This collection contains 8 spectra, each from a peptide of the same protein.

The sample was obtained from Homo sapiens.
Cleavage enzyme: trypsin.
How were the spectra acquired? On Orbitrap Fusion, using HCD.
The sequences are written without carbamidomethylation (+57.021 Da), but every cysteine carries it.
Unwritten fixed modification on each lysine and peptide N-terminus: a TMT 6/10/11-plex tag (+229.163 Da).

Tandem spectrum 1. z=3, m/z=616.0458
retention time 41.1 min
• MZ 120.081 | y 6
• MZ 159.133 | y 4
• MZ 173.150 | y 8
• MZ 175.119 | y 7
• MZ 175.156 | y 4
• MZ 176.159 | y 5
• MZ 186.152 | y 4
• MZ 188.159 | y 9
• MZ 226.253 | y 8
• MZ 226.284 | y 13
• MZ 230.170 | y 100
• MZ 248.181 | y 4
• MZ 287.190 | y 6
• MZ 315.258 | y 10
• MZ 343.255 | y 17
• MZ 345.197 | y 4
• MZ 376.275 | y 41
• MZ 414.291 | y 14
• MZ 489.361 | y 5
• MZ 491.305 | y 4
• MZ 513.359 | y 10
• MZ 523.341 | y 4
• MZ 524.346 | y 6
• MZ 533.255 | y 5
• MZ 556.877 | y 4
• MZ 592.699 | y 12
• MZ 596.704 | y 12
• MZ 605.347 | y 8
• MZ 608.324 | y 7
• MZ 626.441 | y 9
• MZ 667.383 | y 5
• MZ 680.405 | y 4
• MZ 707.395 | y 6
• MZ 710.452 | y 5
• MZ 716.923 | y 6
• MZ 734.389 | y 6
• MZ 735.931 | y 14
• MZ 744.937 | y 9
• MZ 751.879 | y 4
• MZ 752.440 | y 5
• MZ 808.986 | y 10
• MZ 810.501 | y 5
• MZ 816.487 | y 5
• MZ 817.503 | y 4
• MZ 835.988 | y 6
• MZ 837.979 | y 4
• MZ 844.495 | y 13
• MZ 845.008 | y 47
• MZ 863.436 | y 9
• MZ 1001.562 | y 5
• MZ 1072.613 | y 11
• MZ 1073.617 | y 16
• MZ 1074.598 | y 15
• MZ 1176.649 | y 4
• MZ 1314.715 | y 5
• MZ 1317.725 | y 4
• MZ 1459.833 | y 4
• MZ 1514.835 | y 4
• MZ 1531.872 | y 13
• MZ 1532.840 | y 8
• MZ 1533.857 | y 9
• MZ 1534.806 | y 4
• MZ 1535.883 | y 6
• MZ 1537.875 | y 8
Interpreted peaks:
* 230.170 = tag ion
* 376.275 = y1+
* 343.255 = b1+
* 735.931 = b9++
* 414.291 = b2+
* 513.359 = b3+
* 315.258 = a1+
* 626.441 = b4+
* 863.436 = y5+
* 605.347 = y3+
* 734.389 = y4+
* 716.923 = y8++
* 752.440 = y9++
* 667.383 = y7++
* 491.305 = y2+
* 556.877 = b6++
Putative peptide: LAVLKEENDK, 0.99

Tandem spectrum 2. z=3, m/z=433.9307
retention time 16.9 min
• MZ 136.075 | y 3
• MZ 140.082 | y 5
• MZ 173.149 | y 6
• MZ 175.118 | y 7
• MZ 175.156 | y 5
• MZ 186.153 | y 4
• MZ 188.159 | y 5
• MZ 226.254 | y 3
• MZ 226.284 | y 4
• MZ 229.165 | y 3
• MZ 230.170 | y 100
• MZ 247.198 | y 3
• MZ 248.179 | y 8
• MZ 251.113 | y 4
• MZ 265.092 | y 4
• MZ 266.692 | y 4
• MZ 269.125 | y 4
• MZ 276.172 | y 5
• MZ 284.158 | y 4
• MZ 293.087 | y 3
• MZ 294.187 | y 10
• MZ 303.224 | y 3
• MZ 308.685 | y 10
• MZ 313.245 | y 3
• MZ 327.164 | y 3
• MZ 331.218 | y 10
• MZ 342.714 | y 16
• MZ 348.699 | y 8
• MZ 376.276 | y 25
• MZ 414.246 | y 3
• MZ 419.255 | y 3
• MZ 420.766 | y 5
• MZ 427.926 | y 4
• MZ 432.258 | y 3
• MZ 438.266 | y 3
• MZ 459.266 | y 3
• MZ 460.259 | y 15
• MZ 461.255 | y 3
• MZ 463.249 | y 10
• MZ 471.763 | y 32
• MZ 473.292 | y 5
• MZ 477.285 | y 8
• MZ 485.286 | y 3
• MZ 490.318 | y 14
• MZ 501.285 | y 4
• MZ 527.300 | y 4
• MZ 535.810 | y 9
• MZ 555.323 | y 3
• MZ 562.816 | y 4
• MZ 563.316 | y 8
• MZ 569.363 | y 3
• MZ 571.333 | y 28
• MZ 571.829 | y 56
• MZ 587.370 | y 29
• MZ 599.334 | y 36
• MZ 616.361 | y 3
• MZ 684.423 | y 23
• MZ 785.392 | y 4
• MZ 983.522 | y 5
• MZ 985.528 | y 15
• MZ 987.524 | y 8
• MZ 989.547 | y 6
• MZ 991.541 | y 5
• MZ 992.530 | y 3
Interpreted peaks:
* 230.170 = tag ion
* 599.334 = b3-NH3+
* 587.370 = y3+
* 376.276 = y1+
* 684.423 = y4+
* 342.714 = y4++
* 460.259 = b2+
* 490.318 = y2+
* 308.685 = b3++
* 294.187 = y3++
* 331.218 = b1+
* 348.699 = b4-NH3++
* 473.292 = y2-NH3+
* 420.766 = y5++
* 427.926 = precursor-H2O+++
* 485.286 = y6++
* 616.361 = b3+
* 569.363 = y3-H2O+
* 303.224 = a1+
Putative peptide: TERPPNK, 0.99

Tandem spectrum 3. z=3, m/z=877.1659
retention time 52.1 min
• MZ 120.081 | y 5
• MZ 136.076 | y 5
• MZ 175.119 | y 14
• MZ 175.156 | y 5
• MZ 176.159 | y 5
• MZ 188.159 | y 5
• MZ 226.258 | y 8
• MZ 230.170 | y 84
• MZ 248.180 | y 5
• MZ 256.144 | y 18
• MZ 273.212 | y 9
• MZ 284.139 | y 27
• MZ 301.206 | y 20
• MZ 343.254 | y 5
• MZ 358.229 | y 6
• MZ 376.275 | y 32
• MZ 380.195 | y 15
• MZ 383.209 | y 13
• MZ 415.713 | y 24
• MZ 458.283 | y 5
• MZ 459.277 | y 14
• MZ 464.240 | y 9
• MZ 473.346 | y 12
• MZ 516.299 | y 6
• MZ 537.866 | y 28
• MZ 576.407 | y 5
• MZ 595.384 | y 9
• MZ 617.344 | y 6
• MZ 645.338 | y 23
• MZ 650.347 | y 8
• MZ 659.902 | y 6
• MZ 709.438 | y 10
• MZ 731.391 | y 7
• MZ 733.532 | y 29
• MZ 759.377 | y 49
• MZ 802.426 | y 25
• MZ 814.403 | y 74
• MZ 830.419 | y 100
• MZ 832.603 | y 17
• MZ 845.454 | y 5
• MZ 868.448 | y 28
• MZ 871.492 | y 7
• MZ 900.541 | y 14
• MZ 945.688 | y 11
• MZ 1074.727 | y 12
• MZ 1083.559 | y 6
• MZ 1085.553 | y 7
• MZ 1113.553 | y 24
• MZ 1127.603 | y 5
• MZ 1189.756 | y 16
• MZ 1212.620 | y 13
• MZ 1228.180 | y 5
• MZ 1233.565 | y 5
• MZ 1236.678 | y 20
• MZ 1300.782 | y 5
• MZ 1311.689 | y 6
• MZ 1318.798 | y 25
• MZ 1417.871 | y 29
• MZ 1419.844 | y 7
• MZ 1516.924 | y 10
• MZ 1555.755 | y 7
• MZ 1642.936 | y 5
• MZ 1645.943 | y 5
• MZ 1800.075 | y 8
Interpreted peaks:
* 830.419 = b7+
* 230.170 = tag ion
* 759.377 = b6+
* 376.275 = y1+
* 1417.871 = y8+
* 733.532 = y2+
* 537.866 = y5++
* 284.139 = internal-PW
* 1318.798 = y7+
* 802.426 = a7+
* 1113.553 = b9+
* 645.338 = b5+
* 301.206 = b1+
* 256.144 = internal-PW-CO
* 832.603 = y3+
* 1189.756 = y6+
* 459.277 = b3+
* 900.541 = y11++
* 1212.620 = b10+
* 383.209 = internal-PWV
* 473.346 = y4++
* 1074.727 = y5+
* 945.688 = y4+
* 1516.924 = y9+
* 709.438 = y8++
* 273.212 = a1+
* 595.384 = y6++
* 1800.075 = y11+
* 1085.553 = a9+
* 731.391 = a6+
* 1555.755 = b13+
* 871.492 = precursor-NH3+++
* 516.299 = b4+
* 617.344 = a5+
* 1311.689 = b11+
* 358.229 = b2+
* 659.902 = y7++
* 1300.782 = y7-H2O+
* 1127.603 = b17++
Putative peptide: AGTGENAPWVVEDELVKK, 0.99

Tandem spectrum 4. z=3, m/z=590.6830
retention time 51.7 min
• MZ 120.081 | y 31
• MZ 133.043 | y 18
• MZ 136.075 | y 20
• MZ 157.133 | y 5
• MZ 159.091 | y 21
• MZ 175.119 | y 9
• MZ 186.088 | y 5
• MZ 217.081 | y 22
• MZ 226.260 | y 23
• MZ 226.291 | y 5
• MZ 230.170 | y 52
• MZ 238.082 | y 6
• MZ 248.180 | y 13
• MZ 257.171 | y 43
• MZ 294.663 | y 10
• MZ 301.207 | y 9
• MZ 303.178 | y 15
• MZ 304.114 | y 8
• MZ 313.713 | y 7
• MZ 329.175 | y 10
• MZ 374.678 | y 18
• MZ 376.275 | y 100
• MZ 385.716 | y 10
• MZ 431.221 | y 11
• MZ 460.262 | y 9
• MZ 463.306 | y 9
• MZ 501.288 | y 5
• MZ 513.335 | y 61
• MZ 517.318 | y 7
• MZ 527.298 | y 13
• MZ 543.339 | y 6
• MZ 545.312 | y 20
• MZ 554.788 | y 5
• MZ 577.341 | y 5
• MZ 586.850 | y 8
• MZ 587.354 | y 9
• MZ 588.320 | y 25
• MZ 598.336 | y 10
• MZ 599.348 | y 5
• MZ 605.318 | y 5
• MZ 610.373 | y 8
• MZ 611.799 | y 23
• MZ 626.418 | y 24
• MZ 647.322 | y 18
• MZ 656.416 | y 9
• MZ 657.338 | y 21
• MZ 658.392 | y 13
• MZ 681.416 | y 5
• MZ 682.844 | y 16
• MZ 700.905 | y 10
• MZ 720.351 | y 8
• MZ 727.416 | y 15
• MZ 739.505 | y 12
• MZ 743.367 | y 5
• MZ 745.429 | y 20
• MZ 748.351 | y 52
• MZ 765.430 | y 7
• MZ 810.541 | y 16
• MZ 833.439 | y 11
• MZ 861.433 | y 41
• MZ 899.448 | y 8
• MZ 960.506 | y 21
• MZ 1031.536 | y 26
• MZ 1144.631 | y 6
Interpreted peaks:
* 376.275 = y1+
* 513.335 = y2+
* 748.351 = b4+
* 230.170 = tag ion
* 257.171 = y2++
* 861.433 = b5+
* 1031.536 = b7+
* 588.320 = b3+
* 626.418 = y3+
* 960.506 = b6+
* 133.043 = C(cam) immonium
* 810.541 = y5+
* 739.505 = y4+
* 833.439 = a5+
* 460.262 = b2+
* 720.351 = a4+
* 313.713 = y3++
* 1144.631 = b8+
Putative peptide: TEQCLVALLHK, 0.99

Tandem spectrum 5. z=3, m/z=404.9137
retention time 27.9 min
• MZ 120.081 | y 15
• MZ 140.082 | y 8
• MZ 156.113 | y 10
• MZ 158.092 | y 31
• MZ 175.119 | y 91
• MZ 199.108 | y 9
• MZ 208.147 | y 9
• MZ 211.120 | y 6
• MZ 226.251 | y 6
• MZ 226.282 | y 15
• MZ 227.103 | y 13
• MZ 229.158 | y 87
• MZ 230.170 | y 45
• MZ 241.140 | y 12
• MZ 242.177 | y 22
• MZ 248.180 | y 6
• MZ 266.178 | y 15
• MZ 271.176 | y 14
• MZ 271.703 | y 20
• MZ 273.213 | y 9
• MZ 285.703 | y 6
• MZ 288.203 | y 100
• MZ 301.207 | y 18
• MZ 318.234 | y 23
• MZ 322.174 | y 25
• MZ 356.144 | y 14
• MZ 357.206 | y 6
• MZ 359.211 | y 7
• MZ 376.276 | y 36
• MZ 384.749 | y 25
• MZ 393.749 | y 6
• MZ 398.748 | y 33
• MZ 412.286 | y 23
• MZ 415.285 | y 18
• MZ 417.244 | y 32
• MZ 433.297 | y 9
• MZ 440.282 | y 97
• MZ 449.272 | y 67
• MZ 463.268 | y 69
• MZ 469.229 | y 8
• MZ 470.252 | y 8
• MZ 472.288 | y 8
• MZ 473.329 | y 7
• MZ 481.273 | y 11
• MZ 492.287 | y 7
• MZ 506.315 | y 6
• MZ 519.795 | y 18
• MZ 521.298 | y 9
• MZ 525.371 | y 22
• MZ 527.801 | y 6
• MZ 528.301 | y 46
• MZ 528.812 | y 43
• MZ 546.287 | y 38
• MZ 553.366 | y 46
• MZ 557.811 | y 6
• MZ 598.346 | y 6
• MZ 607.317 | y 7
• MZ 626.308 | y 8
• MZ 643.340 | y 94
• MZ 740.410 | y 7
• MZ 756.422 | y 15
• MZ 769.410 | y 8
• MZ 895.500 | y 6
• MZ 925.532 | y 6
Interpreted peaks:
* 288.203 = y2+
* 440.282 = b2-NH3+
* 643.340 = y5+
* 175.119 = y1+
* 229.158 = b2++
* 463.268 = b6++
* 553.366 = b3-NH3+
* 230.170 = tag ion
* 546.287 = y4+
* 398.748 = b5++
* 417.244 = y3+
* 158.092 = y1-NH3+
* 322.174 = y5++
* 301.207 = b1+
* 756.422 = y6+
* 271.176 = y2-NH3+
* 356.144 = internal-PEE
* 227.103 = internal-PE
* 273.213 = a1+
* 199.108 = internal-PE-CO
* 626.308 = y5-NH3+
* 469.229 = internal-LPEE
* 925.532 = b6+
* 895.500 = y7-NH3+
* 285.703 = b3++
Putative peptide: ARLPEELR, 0.99

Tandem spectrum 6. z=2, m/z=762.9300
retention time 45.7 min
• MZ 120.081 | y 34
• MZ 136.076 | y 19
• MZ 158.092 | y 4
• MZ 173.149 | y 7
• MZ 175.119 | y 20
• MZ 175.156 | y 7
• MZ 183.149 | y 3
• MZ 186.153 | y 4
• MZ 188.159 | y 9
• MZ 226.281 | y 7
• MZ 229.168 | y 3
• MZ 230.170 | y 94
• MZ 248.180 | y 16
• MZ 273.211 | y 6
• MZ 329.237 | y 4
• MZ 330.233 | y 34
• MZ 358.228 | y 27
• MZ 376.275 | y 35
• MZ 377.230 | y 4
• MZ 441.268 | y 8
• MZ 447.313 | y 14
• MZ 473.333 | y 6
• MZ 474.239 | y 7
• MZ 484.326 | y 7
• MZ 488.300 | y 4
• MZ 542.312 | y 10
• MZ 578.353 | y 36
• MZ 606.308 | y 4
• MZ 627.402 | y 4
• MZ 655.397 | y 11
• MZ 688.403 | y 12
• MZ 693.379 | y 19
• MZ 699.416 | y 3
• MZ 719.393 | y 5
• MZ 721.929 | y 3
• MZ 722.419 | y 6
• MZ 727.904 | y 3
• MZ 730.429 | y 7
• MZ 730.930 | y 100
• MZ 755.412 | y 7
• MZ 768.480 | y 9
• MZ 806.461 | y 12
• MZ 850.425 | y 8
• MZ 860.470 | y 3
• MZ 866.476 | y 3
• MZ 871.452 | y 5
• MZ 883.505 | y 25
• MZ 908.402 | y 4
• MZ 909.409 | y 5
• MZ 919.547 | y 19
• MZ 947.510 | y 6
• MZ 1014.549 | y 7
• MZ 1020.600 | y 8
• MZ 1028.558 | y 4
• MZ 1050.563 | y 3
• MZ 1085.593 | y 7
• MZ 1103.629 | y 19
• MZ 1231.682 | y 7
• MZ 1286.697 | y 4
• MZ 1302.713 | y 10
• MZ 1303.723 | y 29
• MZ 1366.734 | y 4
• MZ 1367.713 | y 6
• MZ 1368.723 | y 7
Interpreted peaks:
* 730.930 = precursor-CH4SO++
* 230.170 = tag ion
* 578.353 = y3+
* 376.275 = y1+
* 330.233 = a1+
* 358.228 = b1+
* 883.505 = b6-CH4SO+
* 919.547 = y6+
* 1103.629 = y8-CH4SO+
* 693.379 = y4+
* 447.313 = y2+
* 806.461 = y5+
* 655.397 = b4-CH4SO+
* 542.312 = b3-CH4SO+
* 768.480 = b5-CH4SO+
* 1020.600 = y7+
* 441.268 = b2-CH4SO+
* 1014.549 = b7-CH4SO+
* 947.510 = b6+
* 719.393 = b4+
* 606.308 = b3+
Putative peptide: QM[Oxidation]TLLDMAK, 0.99

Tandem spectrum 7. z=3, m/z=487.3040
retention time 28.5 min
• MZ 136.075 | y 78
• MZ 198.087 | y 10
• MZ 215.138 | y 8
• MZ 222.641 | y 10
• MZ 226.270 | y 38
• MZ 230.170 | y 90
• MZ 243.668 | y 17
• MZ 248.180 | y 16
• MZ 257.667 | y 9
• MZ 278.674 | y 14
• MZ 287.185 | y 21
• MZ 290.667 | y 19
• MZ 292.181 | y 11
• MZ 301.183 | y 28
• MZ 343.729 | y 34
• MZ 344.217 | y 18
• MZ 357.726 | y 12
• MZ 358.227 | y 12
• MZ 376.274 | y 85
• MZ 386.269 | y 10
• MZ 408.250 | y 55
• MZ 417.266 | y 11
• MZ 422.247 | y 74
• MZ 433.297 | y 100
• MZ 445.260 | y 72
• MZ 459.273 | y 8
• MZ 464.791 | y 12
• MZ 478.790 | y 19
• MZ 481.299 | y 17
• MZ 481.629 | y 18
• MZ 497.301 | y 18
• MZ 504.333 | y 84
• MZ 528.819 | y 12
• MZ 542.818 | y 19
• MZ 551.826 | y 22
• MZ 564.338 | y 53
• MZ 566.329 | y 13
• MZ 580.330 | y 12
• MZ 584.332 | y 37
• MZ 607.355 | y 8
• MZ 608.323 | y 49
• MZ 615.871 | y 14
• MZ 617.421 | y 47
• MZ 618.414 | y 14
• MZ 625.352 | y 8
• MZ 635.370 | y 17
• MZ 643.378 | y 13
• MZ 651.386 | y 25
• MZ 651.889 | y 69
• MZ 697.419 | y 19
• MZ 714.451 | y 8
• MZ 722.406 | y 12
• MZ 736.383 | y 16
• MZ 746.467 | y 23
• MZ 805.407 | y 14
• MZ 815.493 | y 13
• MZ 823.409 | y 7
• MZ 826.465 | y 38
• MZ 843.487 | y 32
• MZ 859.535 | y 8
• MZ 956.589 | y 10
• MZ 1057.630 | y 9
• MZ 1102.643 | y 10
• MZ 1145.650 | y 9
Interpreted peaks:
* 230.170 = tag ion
* 376.274 = y1+
* 504.333 = y2+
* 422.247 = b5++
* 617.421 = y3+
* 826.465 = b5-NH3+
* 584.332 = b3-NH3+
* 843.487 = b5+
* 301.183 = b3++
* 746.467 = y4+
* 287.185 = y5+++
* 542.818 = b7++
* 697.419 = b4-NH3+
* 478.790 = b6++
* 481.629 = precursor-NH3+++
* 497.301 = b2-NH3+
* 481.299 = precursor-H2O+++
* 815.493 = a5+
* 464.791 = y6-H2O++
* 357.726 = b4++
* 528.819 = y7-H2O++
* 292.181 = b3-H2O++
* 386.269 = b1+
* 257.667 = b2++
* 714.451 = b4+
* 859.535 = y5+
Putative peptide: RQSLELQK, 0.99

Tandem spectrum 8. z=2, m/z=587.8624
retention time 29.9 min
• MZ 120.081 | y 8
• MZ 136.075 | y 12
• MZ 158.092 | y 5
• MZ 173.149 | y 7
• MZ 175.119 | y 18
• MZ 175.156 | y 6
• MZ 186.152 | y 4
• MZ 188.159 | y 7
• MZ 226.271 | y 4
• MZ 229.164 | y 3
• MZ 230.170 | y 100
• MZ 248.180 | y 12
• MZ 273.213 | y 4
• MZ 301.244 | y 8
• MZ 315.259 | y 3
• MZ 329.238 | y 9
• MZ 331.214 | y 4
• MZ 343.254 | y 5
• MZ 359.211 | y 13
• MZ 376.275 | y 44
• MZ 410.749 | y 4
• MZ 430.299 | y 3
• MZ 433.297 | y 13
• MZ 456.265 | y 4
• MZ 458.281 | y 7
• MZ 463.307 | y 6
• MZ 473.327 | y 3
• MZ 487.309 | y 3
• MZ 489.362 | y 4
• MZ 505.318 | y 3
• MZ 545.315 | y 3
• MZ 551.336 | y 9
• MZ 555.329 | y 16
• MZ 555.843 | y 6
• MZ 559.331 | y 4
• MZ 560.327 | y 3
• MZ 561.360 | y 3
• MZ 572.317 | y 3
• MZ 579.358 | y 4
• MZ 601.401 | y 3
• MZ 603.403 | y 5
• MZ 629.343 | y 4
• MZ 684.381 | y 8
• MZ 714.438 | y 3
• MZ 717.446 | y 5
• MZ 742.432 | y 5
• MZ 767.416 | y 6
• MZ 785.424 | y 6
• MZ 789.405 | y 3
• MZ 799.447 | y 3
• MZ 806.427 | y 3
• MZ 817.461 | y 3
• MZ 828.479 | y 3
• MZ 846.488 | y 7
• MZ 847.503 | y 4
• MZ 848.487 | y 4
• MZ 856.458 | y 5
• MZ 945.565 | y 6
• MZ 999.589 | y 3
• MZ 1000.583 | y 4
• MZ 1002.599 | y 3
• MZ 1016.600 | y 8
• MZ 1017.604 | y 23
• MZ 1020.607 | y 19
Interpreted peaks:
* 230.170 = tag ion
* 376.275 = y1+
* 433.297 = y2+
* 329.238 = b1+
* 301.244 = a1+
* 458.281 = b2+
* 846.488 = y6+
* 603.403 = y4+
* 742.432 = b5+
* 717.446 = y5+
* 629.343 = b4+
* 714.438 = a5+
* 572.317 = b3+
* 828.479 = y6-H2O+
* 799.447 = b6+
Putative peptide: VENGLGK, 0.99

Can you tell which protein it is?
Tyrosine-protein kinase BAZ1B (BAZ1B, Q9UIG0).

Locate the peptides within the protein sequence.
TERPPNK (244-250), AGTGENAPWVVEDELVKK (264-281), QMTLLDMAK (437-445), ARLPEELR (512-519), LAVLKEENDK (781-790), VENGLGK (811-817), RQSLELQK (1340-1347), TEQCLVALLHK (1432-1442).

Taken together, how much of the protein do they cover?
Residue count: 78 covered of 1483 total (5%).